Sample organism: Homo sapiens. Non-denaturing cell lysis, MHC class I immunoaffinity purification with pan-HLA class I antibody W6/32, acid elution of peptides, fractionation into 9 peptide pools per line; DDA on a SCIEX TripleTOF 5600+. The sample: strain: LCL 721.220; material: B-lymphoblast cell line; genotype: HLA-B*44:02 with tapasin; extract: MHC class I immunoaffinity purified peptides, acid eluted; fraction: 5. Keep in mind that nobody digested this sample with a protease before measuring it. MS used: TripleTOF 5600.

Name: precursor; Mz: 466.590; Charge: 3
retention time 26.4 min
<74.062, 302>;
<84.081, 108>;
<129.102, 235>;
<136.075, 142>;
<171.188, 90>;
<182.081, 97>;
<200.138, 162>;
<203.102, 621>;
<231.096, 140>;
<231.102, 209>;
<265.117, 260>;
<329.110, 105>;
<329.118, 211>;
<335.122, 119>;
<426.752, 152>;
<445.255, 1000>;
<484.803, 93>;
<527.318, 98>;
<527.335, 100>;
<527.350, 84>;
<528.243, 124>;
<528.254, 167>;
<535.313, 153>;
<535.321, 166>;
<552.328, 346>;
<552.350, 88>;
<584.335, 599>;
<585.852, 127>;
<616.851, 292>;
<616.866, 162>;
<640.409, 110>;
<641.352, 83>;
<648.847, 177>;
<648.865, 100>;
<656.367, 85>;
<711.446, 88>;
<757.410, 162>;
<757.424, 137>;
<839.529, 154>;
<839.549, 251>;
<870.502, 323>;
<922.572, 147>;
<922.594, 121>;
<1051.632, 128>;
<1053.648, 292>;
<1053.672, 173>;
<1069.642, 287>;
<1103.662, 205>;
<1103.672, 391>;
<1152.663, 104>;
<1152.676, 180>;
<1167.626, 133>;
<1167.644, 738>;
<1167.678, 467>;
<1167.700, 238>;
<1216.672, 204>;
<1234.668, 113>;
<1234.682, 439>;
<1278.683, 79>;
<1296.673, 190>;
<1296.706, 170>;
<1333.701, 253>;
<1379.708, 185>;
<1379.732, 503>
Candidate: TEIREKLAKM[Oxidation]Y, almost certain
Molecular formula: C61H104N16O19S
Calculated monoisotopic mass: 1396.7384 Da
Matched intensity: 50%
From protein: Small ribosomal subunit protein eS24 (RPS24, P62847)
Species: Homo sapiens
Order not fixed by the main ion series: I3-K6, A8-K9
Interpreted peaks:
84.08 imm(K-NH3)
136.08 imm(Y)
182.08 y1
203.10 a2
231.10 b2
265.12 y2-CH4SO
329.12 y2
426.75 b7-H2O++
445.26 prec-CH4SO+++
528.25 y4
535.32 b9++
552.33 y9-CH4SO++
584.34 y9++
616.85 y10-CH4SO++
648.85 y10++
757.42 b6
870.50 b7
1051.63 b9-H2O
1069.64 b9
1103.66 y9-CH4SO
1152.68 b10-CH4SO
1167.64 y9
1216.67 b10
1278.68 y10-H2O
1296.71 y10